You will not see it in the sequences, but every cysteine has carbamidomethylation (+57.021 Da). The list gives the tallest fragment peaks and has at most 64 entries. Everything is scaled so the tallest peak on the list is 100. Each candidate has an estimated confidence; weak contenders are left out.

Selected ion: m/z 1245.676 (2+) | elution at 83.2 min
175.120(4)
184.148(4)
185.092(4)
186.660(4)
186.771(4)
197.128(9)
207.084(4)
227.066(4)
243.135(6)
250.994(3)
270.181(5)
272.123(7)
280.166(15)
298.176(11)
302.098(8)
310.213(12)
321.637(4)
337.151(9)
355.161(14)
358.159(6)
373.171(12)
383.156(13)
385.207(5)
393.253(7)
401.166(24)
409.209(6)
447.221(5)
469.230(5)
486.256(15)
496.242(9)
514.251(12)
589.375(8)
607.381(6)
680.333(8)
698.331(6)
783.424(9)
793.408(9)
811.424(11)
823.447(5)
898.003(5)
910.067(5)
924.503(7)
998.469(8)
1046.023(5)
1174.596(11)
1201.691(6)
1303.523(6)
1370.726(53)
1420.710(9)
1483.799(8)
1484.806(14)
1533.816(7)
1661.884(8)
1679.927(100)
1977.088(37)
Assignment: EDGVLPSIPVLPVSYTTGYEILK
Est. probability: 0.90
Modified residues: none
Elemental formula: C116H184N24O36
Monoisotopic mass: 2489.3305 Da
Bonds covered: 10 of 22
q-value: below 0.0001
Measured neutral mass: 2489.337 Da
Stretches of unproven order: E1-G3, P6-S7, P9-V10, P12-V13, S14-Y15, T17-K23
Annotation:
175.120(4) [n/a]
184.148(4) [n/a]
185.092(4) [internal PS]
186.660(4) [n/a]
186.771(4) [n/a]
197.128(9) [internal PV]
207.084(4) [n/a]
227.066(4) [b(2)-H2O]
243.135(6) [internal EI]
250.994(3) [n/a]
270.181(5) [internal GVL]
272.123(7) [internal DGV]
280.166(15) [internal LPS-H2O]
298.176(11) [internal LPS]
302.098(8) [b(3)]
310.213(12) [internal VLP]
321.637(4) [n/a]
337.151(9) [n/a]
355.161(14) [n/a]
358.159(6) [n/a]
373.171(12) [a(4)]
383.156(13) [b(4)-H2O]
385.207(5) [internal DGVL]
393.253(7) [n/a]
401.166(24) [b(4)]
409.209(6) [n/a]
447.221(5) [internal PVSY]
469.230(5) [n/a]
486.256(15) [a(5)]
496.242(9) [b(5)-H2O]
514.251(12) [b(5)]
589.375(8) [n/a]
607.381(6) [internal PSIPVL]
680.333(8) [b(7)-H2O]
698.331(6) [b(7)]
783.424(9) [y(14)-NH3++]
793.408(9) [b(8)-H2O]
811.424(11) [b(8)]
823.447(5) [y(7)]
898.003(5) [n/a]
910.067(5) [n/a]
924.503(7) [y(8)]
998.469(8) [n/a]
1046.023(5) [n/a]
1174.596(11) [y(10)]
1201.691(6) [n/a]
1303.523(6) [n/a]
1370.726(53) [y(12)]
1420.710(9) [n/a]
1483.799(8) [y(13)]
1484.806(14) [y(13) iso1]
1533.816(7) [n/a]
1661.884(8) [n/a]
1679.927(100) [y(15)]
1977.088(37) [y(18)]

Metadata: The protein sample was treated with trypsin for digestion. The fragments were produced by HCD.